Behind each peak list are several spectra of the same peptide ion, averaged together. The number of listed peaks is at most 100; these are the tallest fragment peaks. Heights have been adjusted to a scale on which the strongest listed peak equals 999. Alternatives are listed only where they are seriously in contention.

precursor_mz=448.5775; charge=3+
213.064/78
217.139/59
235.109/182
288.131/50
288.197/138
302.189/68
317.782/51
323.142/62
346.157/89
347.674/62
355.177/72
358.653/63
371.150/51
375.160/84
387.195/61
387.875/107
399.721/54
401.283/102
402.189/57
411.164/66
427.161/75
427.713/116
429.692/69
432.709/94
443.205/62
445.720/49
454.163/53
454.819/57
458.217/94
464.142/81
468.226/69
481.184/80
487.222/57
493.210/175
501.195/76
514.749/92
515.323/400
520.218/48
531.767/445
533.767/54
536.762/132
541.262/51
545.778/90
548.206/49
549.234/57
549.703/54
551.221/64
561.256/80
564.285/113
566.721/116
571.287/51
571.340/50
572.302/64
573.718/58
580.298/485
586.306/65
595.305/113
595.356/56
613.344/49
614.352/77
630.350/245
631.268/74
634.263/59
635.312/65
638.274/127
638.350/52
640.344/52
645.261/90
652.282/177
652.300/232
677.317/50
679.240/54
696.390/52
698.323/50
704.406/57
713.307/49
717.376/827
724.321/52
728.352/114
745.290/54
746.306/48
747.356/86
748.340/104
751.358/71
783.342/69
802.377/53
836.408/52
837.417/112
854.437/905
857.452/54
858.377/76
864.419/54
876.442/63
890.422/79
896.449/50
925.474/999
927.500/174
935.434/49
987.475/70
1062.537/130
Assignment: ALPHAHSDNIIR
Estimated confidence: 99%
Elemental formula: C58H94N20O17 | Monoisotopic mass: 1342.7106 Da | Intensity explained: 47% | Bond coverage: 9 of 11
Assigned peaks:
ion	m/z
y(2)	288.197
y(3)	401.283
y(4)	515.323
y(5)	630.350
y(6)	717.376
y(7)	854.437
y(7)^2+	427.713
y(8)	925.474
y(9)	1062.537
y(9)^2+	531.767
y(10)^2+	580.298
y(10)^3+	387.195
y(7)-NH3	837.417
y(10)-H2O^2+	571.287
int HAH	346.157
int AHSD	411.164
int PHAH	443.205
int HSDN	454.163
int PHAHSD	645.261

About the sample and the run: The sample comes from Zea mays. Fragmentation by CID.